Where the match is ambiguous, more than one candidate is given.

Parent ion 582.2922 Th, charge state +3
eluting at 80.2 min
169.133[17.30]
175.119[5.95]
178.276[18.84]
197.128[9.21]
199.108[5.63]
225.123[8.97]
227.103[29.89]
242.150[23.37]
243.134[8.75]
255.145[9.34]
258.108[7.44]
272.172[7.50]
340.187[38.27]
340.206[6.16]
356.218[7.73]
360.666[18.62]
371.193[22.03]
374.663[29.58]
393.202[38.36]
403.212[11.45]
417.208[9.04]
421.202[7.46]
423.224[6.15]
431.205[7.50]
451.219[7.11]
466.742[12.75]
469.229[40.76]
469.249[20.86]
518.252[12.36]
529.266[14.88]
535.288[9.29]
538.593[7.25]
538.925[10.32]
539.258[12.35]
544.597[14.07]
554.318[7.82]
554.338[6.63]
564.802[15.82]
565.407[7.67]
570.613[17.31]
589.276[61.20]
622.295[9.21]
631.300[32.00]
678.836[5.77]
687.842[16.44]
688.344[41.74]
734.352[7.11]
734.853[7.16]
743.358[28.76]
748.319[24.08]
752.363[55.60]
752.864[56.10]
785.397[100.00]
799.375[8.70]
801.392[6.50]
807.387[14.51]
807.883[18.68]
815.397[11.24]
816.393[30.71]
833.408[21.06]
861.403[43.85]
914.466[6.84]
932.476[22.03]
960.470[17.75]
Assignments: 169.133 [VP-28 internal] | 175.119 [y1] | 197.128 [VP internal] | 225.123 [b2-17] | 242.150 [b2] | 243.134 [EI internal] | 255.145 [y2-17] | 258.108 [QE internal] | 272.172 [y2] | 340.187 [EIP internal] | 371.193 [b3] | 393.202 [y7^2] | 403.212 [y3] | 544.597 [y14^3] | 589.276 [y5] | 622.295 [y11-18^2] | 631.300 [y11^2] | 678.836 [y12-18^2] | 687.842 [y12^2] | 688.344 [y6] | 743.358 [y13-18^2] | 748.319 [b6] | 752.363 [y13^2] | 752.864 [y13^2 isotope] | 785.397 [y7] | 807.387 [y14-18^2] | 807.883 [y14-17^2] | 816.393 [y14^2] | 833.408 [a7] | 861.403 [b7] | 932.476 [a8] | 960.470 [b8]
Match: LQEIPELVPVGEMPR plus a calcium ion in place of two protons (+37.947 Da), site not determined
Posterior probability: 90%
From protein: Minichromosome maintenance protein 5 (MCM5, P29496)
Organism: Saccharomyces cerevisiae

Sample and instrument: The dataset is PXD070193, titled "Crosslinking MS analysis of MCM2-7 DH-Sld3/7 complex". Sample organism: Saccharomyces cerevisiae. Crosslinking mass spectrometry was used to check the 3D organisation of the phosphorylated MCM2-7 double hexamer bound to Sld3-Sld7, especially the flexible Sld3/7 regions, in support of cryo-EM models. A single BS3-crosslinked preparation was digested and fractionated by size exclusion chromatography, and each fraction was analysed by LC-MS/MS, with some fractions injected twice. Sample conditions: run type: fraction series; material: purified MCM2-7 double hexamer-Sld3/Sld7 protein complex; treatment: BS3 crosslinking; dose: 5 mM BS3; extract: tryptic peptides, size exclusion enriched crosslinked peptides; fraction: SEC fraction 9. The peptides result from digestion with trypsin. The spectra were recorded on Orbitrap Fusion Lumos.